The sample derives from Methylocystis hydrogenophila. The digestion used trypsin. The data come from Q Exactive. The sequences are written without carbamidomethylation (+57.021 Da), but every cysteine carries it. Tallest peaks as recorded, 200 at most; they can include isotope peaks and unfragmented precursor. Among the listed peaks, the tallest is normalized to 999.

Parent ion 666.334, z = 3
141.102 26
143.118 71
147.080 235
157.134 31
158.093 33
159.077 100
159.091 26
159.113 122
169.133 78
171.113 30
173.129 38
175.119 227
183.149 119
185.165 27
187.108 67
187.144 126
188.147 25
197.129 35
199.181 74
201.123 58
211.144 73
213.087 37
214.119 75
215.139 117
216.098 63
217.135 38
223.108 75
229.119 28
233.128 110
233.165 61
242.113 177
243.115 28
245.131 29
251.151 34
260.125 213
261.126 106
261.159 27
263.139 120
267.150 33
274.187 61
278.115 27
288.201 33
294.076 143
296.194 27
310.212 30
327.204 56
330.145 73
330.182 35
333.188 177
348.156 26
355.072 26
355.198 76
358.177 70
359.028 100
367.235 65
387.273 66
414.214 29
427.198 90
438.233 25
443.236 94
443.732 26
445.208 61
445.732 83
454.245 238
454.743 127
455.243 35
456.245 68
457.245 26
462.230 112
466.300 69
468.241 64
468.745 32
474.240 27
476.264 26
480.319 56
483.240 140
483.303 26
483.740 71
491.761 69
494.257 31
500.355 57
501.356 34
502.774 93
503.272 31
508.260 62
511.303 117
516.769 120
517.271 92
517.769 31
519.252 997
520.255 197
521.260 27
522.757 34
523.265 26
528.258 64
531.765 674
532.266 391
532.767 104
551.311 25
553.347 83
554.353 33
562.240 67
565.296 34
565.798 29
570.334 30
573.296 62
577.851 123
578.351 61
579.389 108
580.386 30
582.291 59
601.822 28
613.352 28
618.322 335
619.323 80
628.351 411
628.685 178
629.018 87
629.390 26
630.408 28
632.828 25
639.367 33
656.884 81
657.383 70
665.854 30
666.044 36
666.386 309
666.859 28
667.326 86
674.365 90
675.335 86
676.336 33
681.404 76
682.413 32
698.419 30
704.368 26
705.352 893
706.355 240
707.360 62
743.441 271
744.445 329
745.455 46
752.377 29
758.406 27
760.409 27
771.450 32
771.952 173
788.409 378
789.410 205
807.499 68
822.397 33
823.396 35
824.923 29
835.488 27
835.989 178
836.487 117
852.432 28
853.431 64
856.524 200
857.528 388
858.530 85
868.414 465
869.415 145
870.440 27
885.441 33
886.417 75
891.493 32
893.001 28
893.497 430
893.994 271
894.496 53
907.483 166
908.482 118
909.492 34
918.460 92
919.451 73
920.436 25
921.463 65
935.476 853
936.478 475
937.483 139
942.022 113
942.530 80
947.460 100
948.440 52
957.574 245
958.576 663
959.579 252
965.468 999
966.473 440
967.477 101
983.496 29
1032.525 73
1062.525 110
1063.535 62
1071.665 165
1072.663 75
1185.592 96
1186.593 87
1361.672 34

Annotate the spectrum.
158.09: y1-NH3, 159.08: internal TG, 159.11: internal SV-CO, 175.12: y1, 187.11: internal SV, 223.11: y4-NH3^2+, 233.13: internal PY-CO, 233.17: a2, 251.15: internal LH, 261.13: internal PY, 261.16: b2, 278.12: internal YN, 330.15: internal PYS-H2O, 333.19: y3, 348.16: internal PYS, 358.18: internal PPY, 414.21: internal LHY, 445.21: y4-NH3, 462.23: y4, 468.24: b7^2+, 468.75: b7^2+ 13C, 483.24: y9^2+, 483.74: y9^2+ 13C, 508.26: b8-NH3^2+, 511.30: b4, 516.77: b8^2+, 517.27: b8^2+ 13C, 517.77: b8^2+ 13C2, 519.25: y5, 520.26: y5 13C, 521.26: y5 13C2, 522.76: y10-H2O^2+, 528.26: internal LHYN, 531.77: y10^2+, 532.27: y10^2+ 13C, 532.77: y10^2+ 13C2, 562.24: internal HYNF, 565.30: b9^2+, 565.80: b9^2+ 13C, 618.32: y6, 619.32: y6 13C, 674.37: b5, 705.35: y7, 706.36: y7 13C, 707.36: y7 13C2, 760.41: a6, 788.41: b6, 789.41: b6 13C, 868.41: y8, 869.42: y8 13C, 907.48: a7, 908.48: a7 13C, 909.49: a7 13C2, 918.46: b7-NH3, 935.48: b7, 936.48: b7 13C, 937.48: b7 13C2, 947.46: y9-H2O, 948.44: y9-NH3, 965.47: y9, 966.47: y9 13C, 967.48: y9 13C2, 1032.53: b8, 1062.53: y10, 1063.54: y10 13C, 1361.67: b11-H2O

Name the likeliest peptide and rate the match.
FLLHYNFPPYSVGETGR (almost certain)